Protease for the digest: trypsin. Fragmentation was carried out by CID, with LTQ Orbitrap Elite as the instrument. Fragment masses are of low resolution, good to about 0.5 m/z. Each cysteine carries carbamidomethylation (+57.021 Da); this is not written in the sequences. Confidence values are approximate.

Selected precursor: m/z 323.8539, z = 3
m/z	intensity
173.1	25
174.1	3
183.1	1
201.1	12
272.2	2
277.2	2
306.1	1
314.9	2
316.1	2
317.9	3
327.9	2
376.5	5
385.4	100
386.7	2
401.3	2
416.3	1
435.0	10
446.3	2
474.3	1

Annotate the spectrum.
385.4 (y6^2+), 435.0 (y7^2+ +V), 201.1 (b2 +TV), 173.1 (a2), 317.9 (precursor-H2O^3+)

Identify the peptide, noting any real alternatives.
TVDTHIKR (confidence 99%)

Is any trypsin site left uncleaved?
Missed cleavages: 1; C-terminal to K7.